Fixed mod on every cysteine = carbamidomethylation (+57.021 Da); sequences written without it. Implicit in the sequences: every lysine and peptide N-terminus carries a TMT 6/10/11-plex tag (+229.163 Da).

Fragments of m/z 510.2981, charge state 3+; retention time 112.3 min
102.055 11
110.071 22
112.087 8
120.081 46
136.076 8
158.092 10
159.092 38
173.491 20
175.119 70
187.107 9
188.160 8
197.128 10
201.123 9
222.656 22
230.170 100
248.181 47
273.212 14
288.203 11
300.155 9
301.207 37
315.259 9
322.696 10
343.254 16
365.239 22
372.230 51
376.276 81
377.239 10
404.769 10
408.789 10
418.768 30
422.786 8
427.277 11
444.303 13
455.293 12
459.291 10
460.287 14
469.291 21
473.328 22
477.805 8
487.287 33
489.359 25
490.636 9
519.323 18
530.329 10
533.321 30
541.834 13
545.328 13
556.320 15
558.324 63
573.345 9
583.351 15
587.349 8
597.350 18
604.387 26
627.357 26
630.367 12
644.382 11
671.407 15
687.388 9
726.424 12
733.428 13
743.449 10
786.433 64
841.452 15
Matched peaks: {"y1 +R": 175.119, "y3 +LR": 444.303, "y3++": 222.656, "y4 +E": 573.345, "y5 +A": 644.382, "y5++": 322.696, "y6 +V": 743.449, "y6++": 372.230, "b1 +A": 301.207, "b2 +W": 487.287, "b3 +A": 558.324, "b4 +L": 671.407, "b5 +D": 786.433, "y1-NH3": 158.092, "y3-NH3": 427.277, "y4-NH3": 556.320, "y5-NH3": 627.357, "y6-NH3": 726.424, "y7-NH3": 841.452, "a1": 273.212, "a2": 459.291, "a3": 530.329, "internal ALD": 300.155, "immonium E": 102.055, "immonium R-NH3": 112.087, "immonium W": 159.092, "tag ion": 230.170}
Leading candidate: AWALDVAELRR
ID confidence: 0.99
Modifications: only the fixed ones
Formula: C66[13C]4H114N19[15N]O18
Calculated mass: 1527.8725 Da
Precursor error: +0.0 ppm
Cleavages seen: 9 of 10
Source protein: Alanine aminotransferase 1 (PPP1R16A, A0A287BMB4)
Position in protein: 774-784
Protein's organism: Sus scrofa
Residues the ladder does not order: L9-R10

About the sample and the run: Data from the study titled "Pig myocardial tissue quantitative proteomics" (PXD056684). Sampled organism(s): Sus scrofa domesticus. The sample: strain: Large White; material: myocardial tissue. The proteins had been digested by trypsin. Run on Orbitrap Fusion, fragmented with HCD.